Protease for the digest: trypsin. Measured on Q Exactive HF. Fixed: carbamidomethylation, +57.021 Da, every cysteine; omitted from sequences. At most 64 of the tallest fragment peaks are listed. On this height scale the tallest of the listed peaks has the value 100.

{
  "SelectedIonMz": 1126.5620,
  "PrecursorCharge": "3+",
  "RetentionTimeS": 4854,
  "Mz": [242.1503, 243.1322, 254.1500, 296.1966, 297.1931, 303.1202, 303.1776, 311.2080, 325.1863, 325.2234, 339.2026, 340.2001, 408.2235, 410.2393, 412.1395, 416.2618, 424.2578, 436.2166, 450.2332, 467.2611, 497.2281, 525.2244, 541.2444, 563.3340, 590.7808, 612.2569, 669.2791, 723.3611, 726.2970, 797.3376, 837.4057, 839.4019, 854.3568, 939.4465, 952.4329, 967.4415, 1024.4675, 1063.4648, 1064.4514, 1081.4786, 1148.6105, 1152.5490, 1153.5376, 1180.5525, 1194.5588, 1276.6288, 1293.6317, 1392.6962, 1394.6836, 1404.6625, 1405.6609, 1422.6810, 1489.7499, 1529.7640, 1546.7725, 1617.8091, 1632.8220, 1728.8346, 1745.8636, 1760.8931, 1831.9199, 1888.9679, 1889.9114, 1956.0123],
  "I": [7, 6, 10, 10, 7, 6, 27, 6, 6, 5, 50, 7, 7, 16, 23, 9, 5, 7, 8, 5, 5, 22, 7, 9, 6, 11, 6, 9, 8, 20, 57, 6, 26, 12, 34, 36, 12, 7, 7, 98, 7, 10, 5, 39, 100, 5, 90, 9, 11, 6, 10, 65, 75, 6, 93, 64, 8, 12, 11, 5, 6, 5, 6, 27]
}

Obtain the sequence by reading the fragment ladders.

Precursor m/z 1126.5620 at 3+ works out to 3376.664 Da neutral mass.

y ions: C-terminus first, starting mass water plus a proton (19.018):
y 303.1776: +284.1598 = perhaps Q + R (order unknown)
y 416.2618: +113.0842 = L/I
y 563.3340: +147.0722 = F
y 723.3611: +160.0271 = C(+57.02)
y 837.4057: +114.0446 = N
y 952.4329: +115.0272 = D
y 1194.5588: +242.1259 = perhaps E + L/I, or K + N (order unknown)
y 1392.6962: +198.1374 = possibly V + V
y 1489.7499: +97.0537 = P
y 1546.7725: +57.0226 = G
y 1617.8091: +71.0366 = A
y 1745.8636: +128.0545 = Q
y 1956.0123: +210.1487 = perhaps L/I + P (order unknown)
Step from the last y ion to MH+: 1421.66 = residues left unassigned

The b series is read from the N-terminus and starts from a proton (1.007):
b 412.1395: +411.1322 = residues left unassigned
b 525.2244: +113.0849 = L/I
b 612.2569: +87.0325 = S
b 669.2791: +57.0222 = G
b 726.2970: +57.0179 = G
b 797.3376: +71.0406 = A
b 854.3568: +57.0192 = G
b 967.4415: +113.0847 = L/I
b 1024.4675: +57.0260 = G
b 1081.4786: +57.0111 = G
b 1180.5525: +99.0739 = V
b 1293.6317: +113.0792 = L/I
b 1422.6810: +129.0493 = E
b 1632.8220: +210.1410 = perhaps L/I + P (order unknown)
b 1760.8931: +128.0711 = Q
b 1831.9199: +71.0268 = A

That gives <411.1322>LSGGAGLGGVLE<210.1410>QAGP<198.1374><242.1259>DNCFL<284.1598>; these steps do not settle the rest. I and L are not distinguished.

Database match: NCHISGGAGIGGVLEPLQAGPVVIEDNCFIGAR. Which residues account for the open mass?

NC[Carbamidomethyl]H weighs 411.132, for the gap of 411.1322.
PL weighs 210.137, for the gap of 210.1410.
VV weighs 198.137, for the gap of 198.1374.
IE weighs 242.127, for the gap of 242.1259.
GAR weighs 284.160, for the gap of 284.1598.
Peptide mass: 3376.666 Da (calculated).

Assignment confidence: 99%
Peak assignments: y3 (303.1776), y4 (416.2618), y5 (563.3340), y6 (723.3611), y7 (837.4057), y8 (952.4329), y10 (1194.5588), y12 (1392.6962), y13 (1489.7499), y14 (1546.7725), y15 (1617.8091), y16 (1745.8636), y18 (1956.0123), b3 (412.1395), b4 (525.2244), b5 (612.2569), b6 (669.2791), b7 (726.2970), b8 (797.3376), b9 (854.3568), b10 (967.4415), b11 (1024.4675), b12 (1081.4786), b12²⁺ (541.2444), b13 (1180.5525), b13²⁺ (590.7808), b14 (1293.6317), b15 (1422.6810), b17 (1632.8220), b18 (1760.8931), b19 (1831.9199), y16-NH3 (1728.8346), b12-NH3 (1064.4514), b15-H2O (1404.6625), b15-NH3 (1405.6609), a4 (497.2281), a10 (939.4465), a15 (1394.6836), int. LQ (242.1503), int. LE (243.1322), int. GPV (254.1500), int. PVV (296.1966), int. AGPV (325.1863), int. PLQ (339.2026), int. PLQA (410.2393), int. PLQAG (467.2611)